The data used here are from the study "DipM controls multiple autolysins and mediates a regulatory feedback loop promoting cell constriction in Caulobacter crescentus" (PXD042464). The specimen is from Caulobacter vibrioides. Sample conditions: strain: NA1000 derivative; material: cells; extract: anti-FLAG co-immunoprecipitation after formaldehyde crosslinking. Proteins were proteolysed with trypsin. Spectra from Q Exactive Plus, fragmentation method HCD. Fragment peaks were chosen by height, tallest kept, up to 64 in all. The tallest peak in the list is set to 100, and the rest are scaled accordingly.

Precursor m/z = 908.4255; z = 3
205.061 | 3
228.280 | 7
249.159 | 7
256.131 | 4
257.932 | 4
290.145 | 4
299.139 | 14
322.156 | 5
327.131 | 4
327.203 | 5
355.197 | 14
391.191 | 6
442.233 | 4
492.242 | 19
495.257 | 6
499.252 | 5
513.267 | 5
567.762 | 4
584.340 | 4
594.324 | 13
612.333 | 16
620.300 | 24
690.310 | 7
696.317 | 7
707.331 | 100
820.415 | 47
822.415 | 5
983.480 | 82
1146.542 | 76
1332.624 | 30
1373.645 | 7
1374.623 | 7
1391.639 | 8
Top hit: LGSPSAVSTFDNNTWYYISQTTDR
How sure: almost certain
Calculated mass: 2722.2511 Da
Share of listed intensity explained: 92%
Bonds covered: 13 of 23
Protein's organism: Caulobacter vibrioides
Measured neutral mass: 2722.255 Da
Order taken from the database: L1-P4, S8-T14, D23-R24
Assigned peaks: 256.13 (int. PSA), 290.15 (y2), 299.14 (int. YY-CO), 327.13 (int. YY), 327.20 (a4), 355.20 (b4), 391.19 (y3), 442.23 (b5), 492.24 (y4), 495.26 (b6-H2O), 513.27 (b6), 584.34 (a7), 594.32 (b7-H2O), 612.33 (b7), 620.30 (y5), 690.31 (y6-NH3), 707.33 (y6), 820.42 (y7), 983.48 (y8), 1146.54 (y9), 1332.62 (y10), 1373.65 (b14-H2O), 1374.62 (b14-NH3), 1391.64 (b14)